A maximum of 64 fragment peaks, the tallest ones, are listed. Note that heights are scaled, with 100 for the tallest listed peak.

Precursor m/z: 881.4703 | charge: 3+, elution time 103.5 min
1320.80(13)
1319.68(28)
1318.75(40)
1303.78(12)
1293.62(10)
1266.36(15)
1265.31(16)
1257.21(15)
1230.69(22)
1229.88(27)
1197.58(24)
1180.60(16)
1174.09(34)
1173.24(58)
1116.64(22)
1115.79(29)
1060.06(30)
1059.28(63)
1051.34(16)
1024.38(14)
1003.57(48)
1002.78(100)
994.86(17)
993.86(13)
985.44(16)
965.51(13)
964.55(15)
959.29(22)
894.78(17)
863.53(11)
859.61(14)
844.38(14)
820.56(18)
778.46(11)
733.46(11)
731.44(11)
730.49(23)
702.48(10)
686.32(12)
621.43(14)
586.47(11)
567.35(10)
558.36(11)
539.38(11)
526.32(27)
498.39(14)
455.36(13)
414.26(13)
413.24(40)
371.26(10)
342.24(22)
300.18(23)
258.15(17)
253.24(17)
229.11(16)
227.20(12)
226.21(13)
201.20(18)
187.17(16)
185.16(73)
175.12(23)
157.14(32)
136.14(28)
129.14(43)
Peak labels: 157.14: a(2) or y(1)-H2O | 175.12: y(1) | 185.16: b(2) | 413.24: b(4) | 414.26: b(4)+i | 526.32: b(5) | 621.43: y(4) or b(6)-H2O | 702.48: b(13)-H2O(2+) | 733.46: y(11)(2+) or y(5)-NH3 | 863.53: y(6) | 894.78: y(14)(2+) | 959.29: y(15)(2+) | 964.55: y(7) | 1002.78: y(16)(2+) | 1059.28: y(17)(2+) | 1115.79: y(18)(2+) | 1173.24: y(19)(2+) | 1229.88: y(20)(2+) | 1265.31: y(21)(2+) | 1318.75: y(10) | 1319.68: y(10)+i
Best match: IALDLISEANHFPKETLEFWLR (near certain, 99%)
Error: -0.5 ppm | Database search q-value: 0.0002 | Source protein: Protein arginine N-methyltransferase 9 (PRMT9, Q6P2P2) | Position in protein: 617-638 | Protein's organism: Homo sapiens | Measured neutral mass: 2641.389 Da | Residues the ladder does not order: A9-F12, P13-E15, L17-L21

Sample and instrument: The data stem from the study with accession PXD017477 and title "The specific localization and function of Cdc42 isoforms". The specimen is from Homo sapiens. Sample conditions: strain: HEK; material: cell lysate; extract: GFP-Trap immunoprecipitation, on-bead trypsin/LysC digest; time: 2 days after transfection. Proteins were cut into peptides with trypsin. Tandem mass spectra were obtained on Orbitrap Fusion by means of HCD fragmentation. Fragment masses are of low resolution, good to about 0.5 m/z.